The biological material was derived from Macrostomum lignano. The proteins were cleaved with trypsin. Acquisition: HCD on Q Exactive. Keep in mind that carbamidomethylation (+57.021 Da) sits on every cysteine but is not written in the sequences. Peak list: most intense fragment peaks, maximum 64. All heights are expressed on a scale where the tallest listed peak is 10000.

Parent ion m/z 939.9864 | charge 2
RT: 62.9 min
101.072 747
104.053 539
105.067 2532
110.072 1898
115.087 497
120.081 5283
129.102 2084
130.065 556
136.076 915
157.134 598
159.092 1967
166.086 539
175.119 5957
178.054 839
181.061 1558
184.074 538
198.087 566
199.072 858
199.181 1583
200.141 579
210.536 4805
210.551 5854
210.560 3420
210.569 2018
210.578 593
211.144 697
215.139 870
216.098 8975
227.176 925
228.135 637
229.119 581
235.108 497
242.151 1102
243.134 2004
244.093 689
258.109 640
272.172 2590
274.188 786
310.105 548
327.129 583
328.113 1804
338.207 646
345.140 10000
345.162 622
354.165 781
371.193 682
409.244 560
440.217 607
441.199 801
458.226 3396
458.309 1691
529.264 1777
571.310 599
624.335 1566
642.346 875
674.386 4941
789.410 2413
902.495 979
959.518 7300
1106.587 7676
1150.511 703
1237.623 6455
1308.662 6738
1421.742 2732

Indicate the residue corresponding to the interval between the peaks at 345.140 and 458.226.
The residue mass of leucine or isoleucine (L/I) is 113.084, which matches the gap of 113.086.

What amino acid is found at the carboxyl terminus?
The residue is arginine (R).

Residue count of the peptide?
A total of 17 residues.

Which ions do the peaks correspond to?
mz,ion
175.119,y1 +R
274.188,y2 +V
458.309,y4 +AI
674.386,y6 +SE
789.410,y7 +D
902.495,y8 +I
959.518,y9 +G
1106.587,y10 +F
1237.623,y11 +M
1308.662,y12 +A
1421.742,y13 +L
216.098,b2 +SQ
345.140,b3 +E
458.226,b4 +L
571.310,b5 +L
642.346,b6 +A
198.087,b2-H2O
199.072,b2-NH3
327.129,b3-H2O
328.113,b3-NH3
440.217,b4-H2O
441.199,b4-NH3
624.335,b6-H2O
199.181,int(LL-CO)
215.139,int(EL-CO)
227.176,int(LL)
229.119,int(ID)
243.134,int(EL)
258.109,int(QE)
371.193,int(QEL)
101.072,immonium Q
104.053,immonium M
120.081,immonium F

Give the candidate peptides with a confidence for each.
SQELLAMFGIDSEAIVR [confident, 99%]

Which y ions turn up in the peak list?
y1, y2, y4, y6, y7, y8, y9, y10, y11, y12 and y13.

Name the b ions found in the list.
b2, b3, b4, b5 and b6.

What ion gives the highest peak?
mz=345.140; ion=b3; description=the first 3 residues (SQE), charge 1+